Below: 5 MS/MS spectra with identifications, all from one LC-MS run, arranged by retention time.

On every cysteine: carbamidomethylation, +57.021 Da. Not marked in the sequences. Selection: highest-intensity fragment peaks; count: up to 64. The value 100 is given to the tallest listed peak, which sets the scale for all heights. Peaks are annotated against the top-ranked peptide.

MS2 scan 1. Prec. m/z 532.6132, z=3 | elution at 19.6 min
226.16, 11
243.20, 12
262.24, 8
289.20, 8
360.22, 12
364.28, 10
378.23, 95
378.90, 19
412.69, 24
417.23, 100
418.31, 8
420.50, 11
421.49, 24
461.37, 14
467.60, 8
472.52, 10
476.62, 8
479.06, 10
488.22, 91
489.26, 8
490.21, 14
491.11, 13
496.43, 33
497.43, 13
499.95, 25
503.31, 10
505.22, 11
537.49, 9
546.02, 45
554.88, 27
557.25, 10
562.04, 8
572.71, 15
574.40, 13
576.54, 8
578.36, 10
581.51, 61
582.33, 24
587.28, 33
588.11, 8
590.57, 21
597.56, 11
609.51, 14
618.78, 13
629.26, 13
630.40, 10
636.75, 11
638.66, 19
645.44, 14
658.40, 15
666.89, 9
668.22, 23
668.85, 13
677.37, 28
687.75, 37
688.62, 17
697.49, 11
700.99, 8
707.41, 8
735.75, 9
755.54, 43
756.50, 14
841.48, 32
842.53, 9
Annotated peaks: y3 289.20, y4 360.22, y5 417.23, y6 488.22, y7 587.28, y8 658.40, y9 755.54, y9++ 378.23, y16++ 677.37, b2 243.20, b9 841.48, b9++ 421.49, b12++ 554.88, b13++ 590.57, b14++ 618.78, b2-NH3 226.16, b11-H2O++ 496.43, b12-H2O++ 546.02, b13-H2O++ 581.51, b11++ or y13-H2O++ 505.22, y5 iso1 418.31, y6 iso1 489.26, y7 iso1 588.11, y9 iso1 756.50, b9 iso1 842.53
Rank 1: NKPQTGGGTPAVAGAGGR
How sure: 0.99

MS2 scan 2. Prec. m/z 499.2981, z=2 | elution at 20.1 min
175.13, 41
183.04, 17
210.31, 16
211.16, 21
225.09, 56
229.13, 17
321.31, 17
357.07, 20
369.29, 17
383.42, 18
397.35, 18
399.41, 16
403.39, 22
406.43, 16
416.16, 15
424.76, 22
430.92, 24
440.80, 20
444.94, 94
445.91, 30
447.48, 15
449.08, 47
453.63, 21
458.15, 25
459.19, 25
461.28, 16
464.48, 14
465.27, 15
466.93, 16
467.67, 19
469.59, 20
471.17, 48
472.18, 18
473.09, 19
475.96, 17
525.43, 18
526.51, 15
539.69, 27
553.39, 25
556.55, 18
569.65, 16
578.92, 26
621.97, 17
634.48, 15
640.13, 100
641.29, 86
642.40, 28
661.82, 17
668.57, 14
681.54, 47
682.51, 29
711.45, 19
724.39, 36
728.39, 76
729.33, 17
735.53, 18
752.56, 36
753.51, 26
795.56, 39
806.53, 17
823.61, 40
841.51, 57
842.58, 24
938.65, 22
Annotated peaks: y1 175.13, y4 444.94, y6++ 321.31, y7 728.39, y8 841.51, b3 357.07, b5 553.39, b6 681.54, b7 752.56, b8 823.61, y2-NH3 229.13, b7-NH3 735.53, b8-NH3 806.53, y4 iso1 445.91, y7 iso1 729.33, y8 iso1 842.58
Rank 1: RLSPVQAAR
How sure: 0.99

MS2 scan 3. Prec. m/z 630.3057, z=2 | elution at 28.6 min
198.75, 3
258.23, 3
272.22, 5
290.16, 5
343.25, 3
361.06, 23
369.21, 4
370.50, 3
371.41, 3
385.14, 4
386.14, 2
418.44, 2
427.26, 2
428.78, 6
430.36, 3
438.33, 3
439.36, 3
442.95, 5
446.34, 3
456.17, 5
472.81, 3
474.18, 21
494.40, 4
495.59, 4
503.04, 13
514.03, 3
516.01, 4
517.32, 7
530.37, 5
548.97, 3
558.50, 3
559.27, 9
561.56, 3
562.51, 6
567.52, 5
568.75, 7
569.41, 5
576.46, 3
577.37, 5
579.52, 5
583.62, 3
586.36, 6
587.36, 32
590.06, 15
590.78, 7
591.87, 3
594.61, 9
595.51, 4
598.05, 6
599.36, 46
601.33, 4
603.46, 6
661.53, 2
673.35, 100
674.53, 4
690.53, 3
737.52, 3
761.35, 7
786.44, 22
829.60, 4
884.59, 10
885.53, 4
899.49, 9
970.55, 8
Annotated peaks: y7 673.35, y8 786.44, y9 899.49, y10 970.55, b2 290.16, b3 361.06, b4 474.18, b5 587.36, b4-H2O 456.17, a5 or y6-NH3 559.27, y7 iso1 674.53
Rank 1: CEALLPADSAGR
How sure: 0.90

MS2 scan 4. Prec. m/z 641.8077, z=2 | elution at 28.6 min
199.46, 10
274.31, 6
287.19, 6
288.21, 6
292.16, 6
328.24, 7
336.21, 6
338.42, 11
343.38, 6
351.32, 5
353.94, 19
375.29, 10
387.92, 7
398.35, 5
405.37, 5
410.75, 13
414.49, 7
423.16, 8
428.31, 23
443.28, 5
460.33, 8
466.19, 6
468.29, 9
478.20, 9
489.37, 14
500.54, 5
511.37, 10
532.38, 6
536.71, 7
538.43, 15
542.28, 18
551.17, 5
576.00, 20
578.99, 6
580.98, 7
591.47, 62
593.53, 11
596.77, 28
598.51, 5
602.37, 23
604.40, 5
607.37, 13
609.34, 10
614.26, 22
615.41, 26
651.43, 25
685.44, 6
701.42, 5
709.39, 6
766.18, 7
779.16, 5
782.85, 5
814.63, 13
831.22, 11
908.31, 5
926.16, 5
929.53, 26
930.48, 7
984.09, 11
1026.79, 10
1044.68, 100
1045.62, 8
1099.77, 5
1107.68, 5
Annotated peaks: y2 288.21, y3 375.29, y4 538.43, y5 651.43, y6 814.63, y7 929.53, y8 1044.68, y9++ 591.47, b3 353.94, b7 908.31, b3-H2O 336.21, b5-H2O 614.26, y7 iso1 930.48, y8 iso1 1045.62
Rank 1: THDDYIYSLR
How sure: 0.99

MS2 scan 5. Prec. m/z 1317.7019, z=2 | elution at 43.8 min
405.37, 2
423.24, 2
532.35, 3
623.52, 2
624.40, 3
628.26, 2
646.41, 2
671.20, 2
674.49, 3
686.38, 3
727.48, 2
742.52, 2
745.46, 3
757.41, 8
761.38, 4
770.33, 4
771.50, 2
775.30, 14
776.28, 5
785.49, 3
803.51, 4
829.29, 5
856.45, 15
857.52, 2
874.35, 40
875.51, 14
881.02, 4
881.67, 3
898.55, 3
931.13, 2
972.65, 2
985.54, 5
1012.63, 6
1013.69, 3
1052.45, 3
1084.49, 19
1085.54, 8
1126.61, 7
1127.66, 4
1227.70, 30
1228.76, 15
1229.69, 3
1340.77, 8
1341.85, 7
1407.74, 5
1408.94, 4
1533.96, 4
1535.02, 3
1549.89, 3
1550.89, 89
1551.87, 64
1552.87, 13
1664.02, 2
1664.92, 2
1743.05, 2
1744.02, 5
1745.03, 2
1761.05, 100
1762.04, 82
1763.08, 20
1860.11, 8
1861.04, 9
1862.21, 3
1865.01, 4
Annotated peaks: y3 423.24, y5 623.52, y6 770.33, y7 898.55, y8 1012.63, y9 1126.61, y10 1227.70, y11 1340.77, y12++ 727.48, y13 1550.89, y14 1664.02, y15 1761.05, y15++ 881.02, y16 1860.11, b5 532.35, b7 646.41, b8 775.30, b9 874.35, b11 1084.49, b14 1407.74, b18 1865.01, y3-H2O 405.37, y15-H2O 1743.05, y15-NH3 1744.02, b7-H2O 628.26, b8-H2O 757.41, b9-H2O 856.45, y6 iso1 771.50, b8 iso1 776.28, b9-H2O iso1 857.52, b9 iso1 875.51, y8 iso1 1013.69, b11 iso1 1085.54, y9 iso1 1127.66, y10 iso1 1228.76, y11 iso1 1341.85, b14 iso1 1408.94, y13 iso1 1551.87, y14 iso1 1664.92, y15-NH3 iso1 1745.03, y15 iso1 1762.04, y16 iso1 1861.04
Rank 1: AEFLAGGEVPIPLITNNQFTVEFK
How sure: 0.99

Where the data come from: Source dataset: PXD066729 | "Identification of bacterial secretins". The study identifies the proteins forming slime-secreting nozzle structures in gliding myxobacteria and cyanobacteria. Nozzle-enriched fractions from cell envelopes of Myxococcus xanthus and several filamentous cyanobacteria were purified by density gradients and analysed by mass spectrometry to identify PilQ/GspD family secretins. The sample: organism: Myxococcus xanthus; strain: DK1622; material: cell envelope. The digesting enzyme was trypsin. Peptides were fragmented with CID and the spectra were recorded on LTQ Orbitrap Elite. Fragment masses are of low resolution, good to about 0.5 m/z.